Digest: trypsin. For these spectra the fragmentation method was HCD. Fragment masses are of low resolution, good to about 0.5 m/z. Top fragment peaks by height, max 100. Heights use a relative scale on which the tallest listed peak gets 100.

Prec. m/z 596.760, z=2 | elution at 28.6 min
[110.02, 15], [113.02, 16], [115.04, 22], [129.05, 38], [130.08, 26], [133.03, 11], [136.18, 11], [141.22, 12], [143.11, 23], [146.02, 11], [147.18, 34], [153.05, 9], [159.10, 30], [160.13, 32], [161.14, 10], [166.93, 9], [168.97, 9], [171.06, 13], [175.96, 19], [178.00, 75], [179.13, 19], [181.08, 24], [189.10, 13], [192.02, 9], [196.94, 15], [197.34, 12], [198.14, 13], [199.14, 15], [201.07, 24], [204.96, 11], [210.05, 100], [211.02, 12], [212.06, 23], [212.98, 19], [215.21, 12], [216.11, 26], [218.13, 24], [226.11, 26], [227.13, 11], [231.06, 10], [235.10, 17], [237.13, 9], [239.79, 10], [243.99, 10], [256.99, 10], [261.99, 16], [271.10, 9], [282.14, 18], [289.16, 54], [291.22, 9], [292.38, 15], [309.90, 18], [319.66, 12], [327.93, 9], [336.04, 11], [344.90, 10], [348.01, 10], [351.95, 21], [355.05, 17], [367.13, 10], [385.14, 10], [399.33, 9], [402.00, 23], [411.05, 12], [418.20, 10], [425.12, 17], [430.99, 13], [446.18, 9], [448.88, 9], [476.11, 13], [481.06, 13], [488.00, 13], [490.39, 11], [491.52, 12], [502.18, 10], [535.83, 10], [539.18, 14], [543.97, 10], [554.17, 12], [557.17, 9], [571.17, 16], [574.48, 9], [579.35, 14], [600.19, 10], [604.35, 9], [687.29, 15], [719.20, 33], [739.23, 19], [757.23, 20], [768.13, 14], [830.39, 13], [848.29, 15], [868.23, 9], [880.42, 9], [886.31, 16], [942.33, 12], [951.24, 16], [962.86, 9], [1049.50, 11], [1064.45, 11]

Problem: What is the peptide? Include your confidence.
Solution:
#1 QDTEDWEAAK (high)

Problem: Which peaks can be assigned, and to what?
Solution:
129.05: y1-H2O
147.18: y1
159.10: immonium W
216.11: a2
218.13: y2
226.11: b2-H2O
243.99: b2
289.16: y3
418.20: y4
446.18: a4
571.17: b5-H2O
604.35: y5
719.20: y6
757.23: b6-H2O
848.29: y7
886.31: b7-H2O
1064.45: y9

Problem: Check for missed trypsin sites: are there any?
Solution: The peptide contains none.